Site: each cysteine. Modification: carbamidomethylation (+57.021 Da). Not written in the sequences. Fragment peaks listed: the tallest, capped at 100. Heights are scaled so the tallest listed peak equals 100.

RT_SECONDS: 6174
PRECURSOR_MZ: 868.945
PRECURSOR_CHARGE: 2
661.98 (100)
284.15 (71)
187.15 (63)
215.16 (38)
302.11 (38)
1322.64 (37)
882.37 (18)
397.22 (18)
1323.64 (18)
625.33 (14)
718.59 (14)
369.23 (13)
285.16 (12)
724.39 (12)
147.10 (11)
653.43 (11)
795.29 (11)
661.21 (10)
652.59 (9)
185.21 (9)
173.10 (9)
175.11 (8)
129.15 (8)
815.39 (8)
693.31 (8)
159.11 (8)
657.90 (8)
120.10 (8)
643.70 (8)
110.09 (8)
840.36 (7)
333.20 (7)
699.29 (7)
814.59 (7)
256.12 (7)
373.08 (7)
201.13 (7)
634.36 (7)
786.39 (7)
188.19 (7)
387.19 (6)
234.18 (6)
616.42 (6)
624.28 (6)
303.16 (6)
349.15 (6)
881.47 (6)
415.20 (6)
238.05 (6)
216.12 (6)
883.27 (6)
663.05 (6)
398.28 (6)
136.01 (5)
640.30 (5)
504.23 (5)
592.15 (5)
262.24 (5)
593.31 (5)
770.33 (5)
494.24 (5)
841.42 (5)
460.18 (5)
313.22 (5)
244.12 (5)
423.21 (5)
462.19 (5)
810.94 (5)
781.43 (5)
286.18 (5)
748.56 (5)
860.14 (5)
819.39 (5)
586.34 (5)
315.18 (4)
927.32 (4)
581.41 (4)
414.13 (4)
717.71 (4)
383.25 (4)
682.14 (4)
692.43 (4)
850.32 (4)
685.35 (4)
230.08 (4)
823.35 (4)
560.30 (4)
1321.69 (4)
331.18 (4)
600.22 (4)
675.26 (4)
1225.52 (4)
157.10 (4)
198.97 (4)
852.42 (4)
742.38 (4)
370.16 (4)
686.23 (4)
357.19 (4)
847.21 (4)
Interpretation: TISLPSAGQSAVYQ(deam)ASR
Confidence: 99%
Alternatives: n/a
Mods: deamidation on Q14
Elemental formula: C74H121N21O27
Theoretical neutral mass: 1735.8741 Da
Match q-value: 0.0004
What each peak is: y13^2 (661.98), b3-H2O (284.15), a2 (187.15), b2 (215.16), b3 (302.11), y13 (1322.64), y8 (882.37), b4-H2O (397.22), y13 13C (1323.64), y5 (625.33), y14^2 (718.59), y6 (724.39), y7 (795.29), y1 (175.11), y3 (333.20), a4 (387.19), b4 (415.20), y8 13C (883.27), b4-H2O 13C (398.28), imm Y (136.01), y2 (262.24), b5-H2O (494.24), y2-H2O (244.12), y4 (462.19), y3-H2O (315.18), b6-H2O (581.41), y12 (1225.52), y1-H2O (157.10)

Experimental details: The protein sample was treated with trypsin for digestion. Note that fragmentation was by HCD. Fragment masses are of low resolution, good to about 0.5 m/z.